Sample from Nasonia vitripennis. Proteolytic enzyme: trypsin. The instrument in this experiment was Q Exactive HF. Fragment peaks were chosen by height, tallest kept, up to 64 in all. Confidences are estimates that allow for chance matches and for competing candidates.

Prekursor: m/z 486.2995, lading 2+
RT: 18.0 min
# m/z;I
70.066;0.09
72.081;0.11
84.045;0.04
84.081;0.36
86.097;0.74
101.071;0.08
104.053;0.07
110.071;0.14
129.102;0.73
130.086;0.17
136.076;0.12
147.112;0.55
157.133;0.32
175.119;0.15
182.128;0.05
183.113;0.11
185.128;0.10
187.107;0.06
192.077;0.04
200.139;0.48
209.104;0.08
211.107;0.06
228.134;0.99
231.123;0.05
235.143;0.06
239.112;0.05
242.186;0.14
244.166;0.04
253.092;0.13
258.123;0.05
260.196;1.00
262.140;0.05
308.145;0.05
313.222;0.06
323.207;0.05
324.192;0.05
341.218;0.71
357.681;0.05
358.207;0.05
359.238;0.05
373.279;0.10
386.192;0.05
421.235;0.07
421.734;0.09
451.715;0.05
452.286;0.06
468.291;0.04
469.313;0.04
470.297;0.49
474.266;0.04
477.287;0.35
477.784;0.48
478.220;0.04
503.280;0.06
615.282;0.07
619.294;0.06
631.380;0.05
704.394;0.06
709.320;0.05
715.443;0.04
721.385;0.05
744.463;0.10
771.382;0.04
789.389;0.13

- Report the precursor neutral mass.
  970.584 Da, the result of (m/z minus 1.00728) times 2.

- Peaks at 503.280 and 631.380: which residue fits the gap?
  gap=128.100; residue=lysine (K); residue mass=128.095

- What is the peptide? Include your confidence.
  {"QVLKDQIK": "confident, 99%"}

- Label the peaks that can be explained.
  72.08 [imm V] | 84.05 [imm Q-NH3] | 84.08 [imm K-NH3] | 86.10 [imm L/I] | 101.07 [a1] | 129.10 [y1-H2O] | 130.09 [y1-NH3] | 147.11 [y1] | 200.14 [a2] | 211.11 [b2-NH3] | 228.13 [b2] | 242.19 [y2-H2O] | 260.20 [y2] | 313.22 [a3] | 323.21 [b3-H2O] | 324.19 [b3-NH3] | 341.22 [b3] | 452.29 [b4-NH3] | 469.31 [b4] | 477.29 [parent-H2O²⁺] | 477.78 [parent-NH3²⁺] | 503.28 [y4] | 631.38 [y5] | 744.46 [y6]

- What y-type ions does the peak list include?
  y1, y2, y4, y5 and y6.

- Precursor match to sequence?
  Theoretical m/z 486.2978; mass error +3.4 ppm.